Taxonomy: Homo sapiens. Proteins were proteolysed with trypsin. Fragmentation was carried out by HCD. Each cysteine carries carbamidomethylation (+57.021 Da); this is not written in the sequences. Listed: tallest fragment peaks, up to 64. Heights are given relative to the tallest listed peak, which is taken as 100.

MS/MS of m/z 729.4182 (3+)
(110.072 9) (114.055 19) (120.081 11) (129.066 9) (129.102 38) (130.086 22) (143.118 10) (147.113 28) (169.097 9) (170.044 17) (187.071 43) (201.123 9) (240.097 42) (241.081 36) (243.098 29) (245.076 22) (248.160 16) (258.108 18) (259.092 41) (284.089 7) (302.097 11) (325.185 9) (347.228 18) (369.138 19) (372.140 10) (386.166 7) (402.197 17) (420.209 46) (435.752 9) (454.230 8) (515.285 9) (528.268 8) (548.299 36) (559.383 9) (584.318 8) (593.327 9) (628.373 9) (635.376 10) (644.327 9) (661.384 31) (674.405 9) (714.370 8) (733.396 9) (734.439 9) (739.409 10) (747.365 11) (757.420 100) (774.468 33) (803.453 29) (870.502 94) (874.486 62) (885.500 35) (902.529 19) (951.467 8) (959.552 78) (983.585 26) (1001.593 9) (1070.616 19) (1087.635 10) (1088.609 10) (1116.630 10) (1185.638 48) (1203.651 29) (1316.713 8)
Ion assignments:
y1 +K	147.11
y4 +TGD	420.21
y5 +K	548.30
y6 +I	661.38
y7 +L	774.47
y8 +Q	902.53
y9 +V	1001.59
y10 +D	1116.63
y11 +S	1203.65
b2 +IS	201.12
b5 +RGT	515.29
b6 +I	628.37
b7 +E	757.42
b8 +I	870.50
b8++	435.75
b9 +L	983.59
b10 +S	1070.62
b11 +D	1185.64
b11++	593.33
y1-H2O	129.10
y1-NH3	130.09
y4-H2O	402.20
y8-NH3	885.50
b7-H2O	739.41
b11-H2O++	584.32
ID: ISRGTIEILSDVQLIKTGDK, very strong, 99%
Mods: none
Matched intensity: 50%
Neutral mass: 2185.233 Da
Stretches of unproven order: I1-S2, R3-T5, T17-D19